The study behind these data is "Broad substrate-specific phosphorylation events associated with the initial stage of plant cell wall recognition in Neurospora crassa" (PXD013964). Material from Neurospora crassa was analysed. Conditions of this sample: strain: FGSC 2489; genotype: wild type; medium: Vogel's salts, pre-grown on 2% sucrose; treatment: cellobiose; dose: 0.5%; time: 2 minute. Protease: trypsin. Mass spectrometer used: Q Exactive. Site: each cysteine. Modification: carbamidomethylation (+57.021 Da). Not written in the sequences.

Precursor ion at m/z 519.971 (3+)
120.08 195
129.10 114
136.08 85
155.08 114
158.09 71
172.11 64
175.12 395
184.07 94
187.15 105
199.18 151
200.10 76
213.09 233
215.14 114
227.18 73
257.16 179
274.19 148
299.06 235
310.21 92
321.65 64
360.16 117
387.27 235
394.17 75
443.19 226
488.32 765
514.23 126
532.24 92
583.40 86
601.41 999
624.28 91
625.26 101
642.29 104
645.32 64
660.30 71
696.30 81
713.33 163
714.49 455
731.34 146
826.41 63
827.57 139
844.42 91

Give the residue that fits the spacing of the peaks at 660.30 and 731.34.
gap=71.04; residue=alanine (A); residue mass=71.04

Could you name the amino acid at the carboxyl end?
The residue is arginine (R).

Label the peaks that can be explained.
120.08 [immonium F] | 158.09 [y1-NH3] | 172.11 [a2] | 175.12 [y1] | 187.15 [internal-LT-CO] | 199.18 [internal-LI-CO] | 200.10 [b2] | 213.09 [internal-PD] | 215.14 [internal-LT] | 227.18 [internal-LI] | 257.16 [y2-NH3] | 274.19 [y2] | 360.16 [internal-PDF] | 387.27 [y3] | 394.17 [b4-H2O] | 488.32 [y4] | 532.24 [internal-PDFTA] | 583.40 [y5-H2O] | 601.41 [y5] | 642.29 [b6-H2O] | 645.32 [internal-PDFTAL] | 660.30 [b6] | 713.33 [b7-H2O] | 714.49 [y6] | 731.34 [b7] | 826.41 [b8-H2O] | 827.57 [y7] | 844.42 [b8]

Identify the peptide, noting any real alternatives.
QAPDFTALILTLVR - 99%

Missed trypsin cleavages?
It has none.

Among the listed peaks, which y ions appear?
y1, y2, y3, y4, y5, y6 and y7.

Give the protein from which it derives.
Mog1p/PsbP-like protein (NCU06875, Q7S3H8), residues 127 to 140.

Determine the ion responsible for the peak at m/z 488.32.
At m/z 488.32 the ion is y4, which denotes the last 4 residues (TLVR), charge 1+.